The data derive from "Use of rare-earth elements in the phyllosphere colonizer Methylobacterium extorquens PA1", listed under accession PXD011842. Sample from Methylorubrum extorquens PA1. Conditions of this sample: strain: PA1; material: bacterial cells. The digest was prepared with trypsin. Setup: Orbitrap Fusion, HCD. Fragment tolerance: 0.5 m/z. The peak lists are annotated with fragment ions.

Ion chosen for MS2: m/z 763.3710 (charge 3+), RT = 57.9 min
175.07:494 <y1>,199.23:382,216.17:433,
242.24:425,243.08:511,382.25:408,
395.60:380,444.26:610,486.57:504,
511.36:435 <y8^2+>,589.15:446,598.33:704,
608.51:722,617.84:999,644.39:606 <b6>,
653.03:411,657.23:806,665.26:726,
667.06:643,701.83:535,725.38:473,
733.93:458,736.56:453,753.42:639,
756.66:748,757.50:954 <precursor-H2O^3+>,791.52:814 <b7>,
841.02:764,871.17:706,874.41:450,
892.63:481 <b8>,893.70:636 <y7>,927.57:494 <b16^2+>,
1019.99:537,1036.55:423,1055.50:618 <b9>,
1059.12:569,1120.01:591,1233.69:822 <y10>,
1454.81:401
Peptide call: ADRSDVFTYPDQTKNDFLR (90%)
Chemical formula: C100H150N28O34 | Theoretical neutral mass: 2287.0869 Da | Share of listed intensity explained: 27% | Cleavages seen: 8 of 18 | Precursor neutral mass: 2287.091 Da